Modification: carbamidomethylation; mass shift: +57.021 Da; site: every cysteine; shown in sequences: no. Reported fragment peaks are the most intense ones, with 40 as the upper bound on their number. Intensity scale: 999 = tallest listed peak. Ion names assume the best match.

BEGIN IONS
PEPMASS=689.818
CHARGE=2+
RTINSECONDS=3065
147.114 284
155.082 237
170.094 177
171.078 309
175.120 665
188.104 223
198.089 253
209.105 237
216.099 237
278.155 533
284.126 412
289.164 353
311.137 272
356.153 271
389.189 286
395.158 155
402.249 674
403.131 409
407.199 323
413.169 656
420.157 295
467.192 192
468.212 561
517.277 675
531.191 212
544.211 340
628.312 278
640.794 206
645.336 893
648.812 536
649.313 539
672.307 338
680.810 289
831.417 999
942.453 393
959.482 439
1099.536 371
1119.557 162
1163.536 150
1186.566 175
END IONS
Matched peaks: y1 at 175.120, a2 at 188.104, b2-H2O at 198.089, b2 at 216.099, y2 at 289.164, y3 at 402.249, b4-NH3 at 403.131, b4 at 420.157, y4 at 517.277, b5-NH3 at 531.191, y5-NH3 at 628.312, y5 at 645.336, p-H2O 2+ at 680.810, y6 at 831.417, y7-NH3 at 942.453, y7 at 959.482, y9-CH4SO at 1099.536, y9 at 1163.536, y10-CH4SO at 1186.566
First choice: QSGM(ox)QWQDLNR (high)
Modifications: oxidation on M4 | Monoisotopic mass: 1377.6095 Da | Matched intensity: 53% | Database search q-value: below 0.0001 | Precursor neutral mass: 1377.621 Da

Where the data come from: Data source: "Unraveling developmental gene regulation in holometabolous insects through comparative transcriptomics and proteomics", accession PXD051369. The material is from Bombyx mori. Sample conditions: material: whole animal; time: egg, freshly laid (white); stage: egg. Enzyme: trypsin. Peptides were fragmented with HCD and the spectra were recorded on Orbitrap Exploris 480.